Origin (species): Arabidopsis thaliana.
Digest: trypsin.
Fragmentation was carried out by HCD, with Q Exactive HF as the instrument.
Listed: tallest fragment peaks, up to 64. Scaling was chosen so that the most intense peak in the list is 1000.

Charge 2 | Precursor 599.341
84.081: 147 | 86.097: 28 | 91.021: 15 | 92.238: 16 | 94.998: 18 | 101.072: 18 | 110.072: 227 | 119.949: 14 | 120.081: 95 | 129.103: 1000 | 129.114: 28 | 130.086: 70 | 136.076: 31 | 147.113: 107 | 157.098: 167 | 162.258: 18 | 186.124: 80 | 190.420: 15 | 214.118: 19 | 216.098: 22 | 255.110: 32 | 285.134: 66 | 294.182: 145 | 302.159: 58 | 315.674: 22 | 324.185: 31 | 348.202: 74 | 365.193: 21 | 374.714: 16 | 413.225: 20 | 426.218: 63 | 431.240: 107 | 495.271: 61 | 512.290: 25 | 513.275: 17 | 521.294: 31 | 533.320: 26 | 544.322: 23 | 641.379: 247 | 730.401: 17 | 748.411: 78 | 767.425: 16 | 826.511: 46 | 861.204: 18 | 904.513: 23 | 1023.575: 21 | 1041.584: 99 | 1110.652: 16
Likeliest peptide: GVGGTGKPLHFK
Confidence: 99%
PTMs: none | Calculated monoisotopic mass: 1196.6666 Da | Bonds covered: 7 of 11 | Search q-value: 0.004 | Taxon: Arabidopsis thaliana | Measured neutral mass: 1196.667 Da
What each peak is:
Imm-K-NH3 84.081
Imm-L/I 86.097
Imm-H 110.072
Imm-F 120.081
a2 129.103
y1-NH3 130.086
y1 147.113
b2 157.098
a3 186.124
b3 214.118
int. GGT 216.098
int. HF 285.134
y2 294.182
int. PLH 348.202
y3 431.240
int. PLHF 495.271
y10-H2O^2 512.290
y10^2 521.294
y4 544.322
y5 641.379
b10 904.513
y10-H2O 1023.575
y10 1041.584